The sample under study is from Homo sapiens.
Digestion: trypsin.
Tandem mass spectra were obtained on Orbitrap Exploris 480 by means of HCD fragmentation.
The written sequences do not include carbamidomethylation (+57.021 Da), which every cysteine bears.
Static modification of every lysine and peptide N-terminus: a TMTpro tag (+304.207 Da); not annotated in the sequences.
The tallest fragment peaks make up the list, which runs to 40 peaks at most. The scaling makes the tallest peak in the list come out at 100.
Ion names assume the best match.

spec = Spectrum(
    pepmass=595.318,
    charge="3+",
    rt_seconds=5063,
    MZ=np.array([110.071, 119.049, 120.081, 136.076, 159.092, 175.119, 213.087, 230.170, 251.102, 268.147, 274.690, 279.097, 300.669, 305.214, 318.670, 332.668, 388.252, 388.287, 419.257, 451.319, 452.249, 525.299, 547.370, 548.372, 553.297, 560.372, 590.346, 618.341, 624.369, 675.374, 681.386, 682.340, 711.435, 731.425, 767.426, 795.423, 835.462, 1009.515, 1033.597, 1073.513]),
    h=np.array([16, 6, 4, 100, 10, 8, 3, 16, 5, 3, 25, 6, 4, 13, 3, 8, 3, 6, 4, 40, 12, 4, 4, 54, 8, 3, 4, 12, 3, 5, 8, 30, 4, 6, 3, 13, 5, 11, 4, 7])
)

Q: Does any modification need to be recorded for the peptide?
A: Yes. Reportable: oxidation on M1.

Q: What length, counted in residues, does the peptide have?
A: 9 residues in total.

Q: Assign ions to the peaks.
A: 136.076 [imm(Y)] | 251.102 [int(YD-28)] | 274.690 [y2^2] | 279.097 [int(YD)] | 305.214 [tag ion] | 451.319 [y1] | 452.249 [b1] | 525.299 [a2] | 548.372 [y2] | 553.297 [b2] | 618.341 [b3-64] | 682.340 [b3] | 711.435 [y3] | 731.425 [b4-64] | 767.426 [a4] | 795.423 [b4] | 1009.515 [b6-64] | 1073.513 [b6]

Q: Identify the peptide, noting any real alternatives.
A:
1. M(ox)TELYDYPK, probability 99%

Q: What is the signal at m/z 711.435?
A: The ion y3 gives the peak at m/z 711.435; it corresponds to the last 3 residues (YPK), charge 1+.

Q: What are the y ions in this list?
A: y1, y2 and y3.